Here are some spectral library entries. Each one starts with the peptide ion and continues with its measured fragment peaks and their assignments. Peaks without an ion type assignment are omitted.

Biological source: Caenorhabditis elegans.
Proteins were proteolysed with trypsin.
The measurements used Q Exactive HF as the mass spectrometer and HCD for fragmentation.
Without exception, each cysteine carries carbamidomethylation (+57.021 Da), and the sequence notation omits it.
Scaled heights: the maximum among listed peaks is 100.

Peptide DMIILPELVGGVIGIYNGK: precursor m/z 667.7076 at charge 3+
(199.1078,8.7) = internal-PE-CO
(219.0797,68.7) = a2
(227.1022,49.0) = internal-PE
(227.1744,11.1) = internal-II
(247.0743,100.0) = b2
(301.1522,7.2) = y3-NH3
(318.1781,15.2) = y3
(340.1866,51.9) = internal-LPE
(360.1578,69.6) = b3
(439.2562,10.5) = internal-PELV
(464.2164,8.9) = y4-NH3
(473.2431,51.4) = b4
(481.2410,47.1) = y4
(586.3273,14.3) = b5
(651.3489,86.1) = y6
(764.4277,47.3) = y7
(920.5251,12.9) = y9
(977.5498,47.8) = y10
(1076.6194,12.1) = y11
Estimated confidence: 99%

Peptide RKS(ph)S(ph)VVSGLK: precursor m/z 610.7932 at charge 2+
(86.0966,6.9) = imm L/I
(112.0869,18.7) = imm R-NH3
(129.1023,54.2) = y1-H2O
(129.1125,5.2) = a1
(130.0863,17.8) = y1-NH3
(147.1126,35.5) = y1
(267.1938,3.7) = b2-H2O
(285.2051,22.2) = b2
(317.2187,16.3) = y3
(354.2235,5.9) = b3-H3PO4
(404.2498,16.9) = y4
(503.3169,5.8) = y5
(561.8057,100.0) = prec-H3PO4 2+
(719.3564,4.5) = b6-H3PO4
Estimated confidence: 99%